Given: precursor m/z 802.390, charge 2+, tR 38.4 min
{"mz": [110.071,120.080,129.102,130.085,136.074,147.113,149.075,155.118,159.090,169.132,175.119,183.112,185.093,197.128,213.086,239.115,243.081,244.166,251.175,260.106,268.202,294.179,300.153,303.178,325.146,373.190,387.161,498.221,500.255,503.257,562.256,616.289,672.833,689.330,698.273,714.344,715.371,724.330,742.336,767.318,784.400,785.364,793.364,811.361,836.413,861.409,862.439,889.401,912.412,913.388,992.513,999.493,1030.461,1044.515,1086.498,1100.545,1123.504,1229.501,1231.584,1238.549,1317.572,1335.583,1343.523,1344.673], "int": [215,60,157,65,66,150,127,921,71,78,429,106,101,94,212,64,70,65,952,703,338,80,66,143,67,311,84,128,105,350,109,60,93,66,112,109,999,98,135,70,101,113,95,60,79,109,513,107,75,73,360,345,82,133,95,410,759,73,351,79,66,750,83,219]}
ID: MQIMTHFPGAISDR
ID confidence: secure
Runners-up: nothing close
Monoisotopic mass: 1602.7647 Da
Backbone bonds with an ion: 7 of 13
Source protein: D-beta-hydroxybutyrate dehydrogenase, mitochondrial (BDH1, Q02337)
Position in protein: 327-340
Measured neutral mass: 1602.765 Da
Order not fixed by the main ion series: M1-Q2, P8-D13
Interpreted peaks: y1 175.119 | y7 715.371 | y8 862.439 | y9 999.493 | y9++ 500.255 | y10 1100.545 | y11 1231.584 | y11++ 616.289 | y12 1344.673 | y12++ 672.833 | b2 260.106 | b3 373.190 | b6 742.336 | b7 889.401 | b2-NH3 243.081 | b6-H2O 724.330 | a6 714.344 | a7 861.409 | imm(H) 110.071 | imm(F) 120.080

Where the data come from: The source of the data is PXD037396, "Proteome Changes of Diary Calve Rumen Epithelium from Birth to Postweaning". Organism: Bos taurus. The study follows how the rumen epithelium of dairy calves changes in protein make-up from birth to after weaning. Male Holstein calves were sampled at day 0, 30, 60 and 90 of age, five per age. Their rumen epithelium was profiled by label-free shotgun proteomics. The sample: strain: Holstein; material: rumen epithelium. Proteolysis: trypsin. The instrument in this experiment was Q Exactive HF; ions were fragmented by HCD.